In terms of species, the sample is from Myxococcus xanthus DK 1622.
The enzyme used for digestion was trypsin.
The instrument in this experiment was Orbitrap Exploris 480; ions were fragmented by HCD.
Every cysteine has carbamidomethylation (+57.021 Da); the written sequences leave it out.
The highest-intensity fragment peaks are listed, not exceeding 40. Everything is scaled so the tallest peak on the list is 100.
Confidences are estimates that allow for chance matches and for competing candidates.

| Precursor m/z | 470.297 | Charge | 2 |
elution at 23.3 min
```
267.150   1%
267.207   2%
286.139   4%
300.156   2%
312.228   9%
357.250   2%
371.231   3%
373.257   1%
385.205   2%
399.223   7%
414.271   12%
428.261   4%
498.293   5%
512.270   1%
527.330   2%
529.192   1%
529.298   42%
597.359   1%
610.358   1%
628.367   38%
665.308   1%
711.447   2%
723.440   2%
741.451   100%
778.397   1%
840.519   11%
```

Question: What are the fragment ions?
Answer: 357.250: y3 +LPK, 414.271: y4 +G, 529.298: y5 +N[Deamidated], 628.367: y6 +V, 741.451: y7 +L, 371.231: y7 2+, 840.519: y8 +V, 312.228: b3 +VVL, 512.270: y5-NH3, 286.139: int. N[Deamidated]GL

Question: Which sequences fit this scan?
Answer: VVLVN[Deamidated]GLPK (prob. 99%)

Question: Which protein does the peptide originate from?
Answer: Acetyl-coenzyme A synthetase (acsA, Q1D030), residues 598 to 606.

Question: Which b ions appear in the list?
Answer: b3.

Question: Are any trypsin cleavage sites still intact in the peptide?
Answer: No.

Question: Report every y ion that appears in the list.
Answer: y3, y4, y5, y6, y7 and y8.